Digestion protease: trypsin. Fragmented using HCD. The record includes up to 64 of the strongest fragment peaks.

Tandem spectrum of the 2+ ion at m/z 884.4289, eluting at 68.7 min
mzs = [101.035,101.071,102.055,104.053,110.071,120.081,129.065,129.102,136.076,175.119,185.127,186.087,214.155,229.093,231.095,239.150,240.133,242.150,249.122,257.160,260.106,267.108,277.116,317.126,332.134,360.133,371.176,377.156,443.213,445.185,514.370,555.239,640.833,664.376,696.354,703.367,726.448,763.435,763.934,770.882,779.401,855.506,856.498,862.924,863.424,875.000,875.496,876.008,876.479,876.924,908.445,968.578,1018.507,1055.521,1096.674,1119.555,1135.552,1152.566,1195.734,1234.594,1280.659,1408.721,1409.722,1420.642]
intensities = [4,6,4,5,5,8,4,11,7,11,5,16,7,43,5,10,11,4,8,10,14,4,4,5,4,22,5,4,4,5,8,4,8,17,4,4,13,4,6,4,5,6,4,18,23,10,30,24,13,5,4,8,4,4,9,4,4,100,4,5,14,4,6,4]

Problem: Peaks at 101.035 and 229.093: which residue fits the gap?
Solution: A difference of 128.058 is observed; it matches glutamine (Q), residue mass 128.059.

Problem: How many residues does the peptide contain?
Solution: 15 amino acid residues.

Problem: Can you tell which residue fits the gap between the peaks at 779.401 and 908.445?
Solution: Delta = 129.044; match: glutamate (E) (residue mass 129.043).

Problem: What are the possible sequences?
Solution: (+43.01)-GQMQKPFEDASFALR - very high, 99%

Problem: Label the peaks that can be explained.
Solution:
- 101.035: b1
- 101.071: immonium Q
- 102.055: immonium E
- 104.053: immonium M
- 120.081: immonium F
- 175.119: y1
- 185.127: int(AL)
- 229.093: b2
- 249.122: int(FE-CO)
- 257.160: int(QK)
- 260.106: int(QM)
- 277.116: int(FE)
- 360.133: b3
- 640.833: y11++
- 664.376: y6
- 696.354: y12-NH3++
- 779.401: y7
- 908.445: y8
- 1055.521: y9
- 1152.566: y10
- 1280.659: y11
- 1408.721: y12
- 1409.722: y12 13C

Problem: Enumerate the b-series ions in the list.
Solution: b1, b2 and b3.

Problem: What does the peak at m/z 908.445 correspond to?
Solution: What appears at m/z 908.445 is y8, namely the last 8 residues (EDASFALR), charge 1+.

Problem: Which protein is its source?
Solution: Peptidyl-prolyl cis-trans isomerase NIMA-interacting 1 (PIN1, Q13526), residues 128 to 142.